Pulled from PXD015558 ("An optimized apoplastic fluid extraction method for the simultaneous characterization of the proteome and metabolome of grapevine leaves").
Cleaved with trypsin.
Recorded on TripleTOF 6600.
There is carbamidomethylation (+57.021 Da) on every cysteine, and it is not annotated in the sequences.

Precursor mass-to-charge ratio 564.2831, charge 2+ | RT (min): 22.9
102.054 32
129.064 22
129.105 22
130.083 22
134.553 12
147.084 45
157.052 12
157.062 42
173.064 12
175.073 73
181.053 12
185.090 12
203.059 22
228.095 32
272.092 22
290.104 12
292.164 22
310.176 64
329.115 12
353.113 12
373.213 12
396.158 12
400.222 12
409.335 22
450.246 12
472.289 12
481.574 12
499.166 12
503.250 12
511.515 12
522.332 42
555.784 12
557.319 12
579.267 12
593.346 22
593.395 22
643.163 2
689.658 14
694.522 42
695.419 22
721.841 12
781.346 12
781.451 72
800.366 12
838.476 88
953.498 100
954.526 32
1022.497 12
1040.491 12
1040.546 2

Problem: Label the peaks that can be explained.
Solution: {"129.105": "y1-18", "130.083": "y1-17", "157.062": "b2-18", "175.073": "b2", "272.092": "b3-18", "290.104": "b3", "292.164": "y2-18", "310.176": "y2", "329.115": "b4-18", "373.213": "STAL internal", "522.332": "y4", "555.784": "precursor-17^2", "781.451": "y7", "800.366": "b9-18", "838.476": "y8", "953.498": "y9", "1022.497": "y10-18", "1040.546": "y10"}

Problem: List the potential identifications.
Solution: SSDGSTALVYK
Conf.: 99%

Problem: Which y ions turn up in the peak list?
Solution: y2, y4, y7, y8, y9 and y10.

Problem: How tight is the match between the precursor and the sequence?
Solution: The deviation from the calculated m/z of 564.2826 is +0.9 ppm.

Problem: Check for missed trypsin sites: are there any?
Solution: The peptide contains none.